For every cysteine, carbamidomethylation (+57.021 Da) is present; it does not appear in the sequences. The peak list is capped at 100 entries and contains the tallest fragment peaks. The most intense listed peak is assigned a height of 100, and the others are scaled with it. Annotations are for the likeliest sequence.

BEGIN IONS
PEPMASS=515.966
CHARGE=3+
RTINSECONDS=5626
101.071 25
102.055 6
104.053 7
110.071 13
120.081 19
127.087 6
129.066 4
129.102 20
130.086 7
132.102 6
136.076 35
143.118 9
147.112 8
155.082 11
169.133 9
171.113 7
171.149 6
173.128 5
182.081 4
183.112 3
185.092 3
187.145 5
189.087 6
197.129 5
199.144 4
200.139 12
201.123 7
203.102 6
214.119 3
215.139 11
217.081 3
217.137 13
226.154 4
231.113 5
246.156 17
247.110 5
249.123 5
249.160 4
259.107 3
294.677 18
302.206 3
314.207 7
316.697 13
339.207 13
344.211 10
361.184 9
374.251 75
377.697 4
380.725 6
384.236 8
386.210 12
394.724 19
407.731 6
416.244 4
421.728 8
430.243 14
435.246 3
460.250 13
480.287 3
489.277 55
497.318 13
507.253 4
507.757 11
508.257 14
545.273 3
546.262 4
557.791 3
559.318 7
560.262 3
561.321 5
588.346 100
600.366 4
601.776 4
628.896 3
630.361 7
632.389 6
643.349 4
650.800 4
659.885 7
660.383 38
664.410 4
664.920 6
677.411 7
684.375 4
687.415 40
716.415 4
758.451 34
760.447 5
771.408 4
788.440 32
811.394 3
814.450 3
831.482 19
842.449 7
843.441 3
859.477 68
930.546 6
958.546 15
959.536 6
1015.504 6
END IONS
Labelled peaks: 147.11 (y1); 374.25 (y3); 489.28 (y4); 588.35 (y5); 294.68 (y5^2); 687.42 (y6); 344.21 (y6^2); 758.45 (y7); 659.89 (y11^2); 384.24 (b3); 497.32 (b4); 249.16 (b4^2); 660.38 (b5); 788.44 (b6); 394.72 (b6^2); 859.48 (b7); 430.24 (b7^2); 958.55 (b8); 129.10 (y1-H2O); 130.09 (y1-NH3); 435.25 (y8-NH3^2); 643.35 (b5-NH3); 771.41 (b6-NH3); 386.21 (b6-NH3^2); 842.45 (b7-NH3); 421.73 (b7-NH3^2); 200.14 (a2); 632.39 (a5); 760.45 (a6); 831.48 (a7); 930.55 (a8); 143.12 (int. AV-CO); 171.11 (int. AV); 171.15 (int. VV-CO); 199.14 (int. VV); 101.07 (imm Q); 136.08 (imm Y)
Proposed sequence: NLRLYQAVVDARK
Certainty: very high, 99%
Chemical formula: C68H116N22O19; Calculated mass: 1544.8787 Da; Share of listed intensity explained: 65%; Protein: DmX-like protein 2 (DMXL2, Q8TDJ6); Protein positions: 789-801; Taxon: Homo sapiens

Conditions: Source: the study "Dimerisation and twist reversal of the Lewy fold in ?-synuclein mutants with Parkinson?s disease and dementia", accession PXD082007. Sample: Homo sapiens. Sample conditions: material: brain; extract: sarkosyl-insoluble fraction; method: label-free LC-MS/MS, Q Exactive Plus. The digest was prepared with trypsin. Ions fragmented via HCD.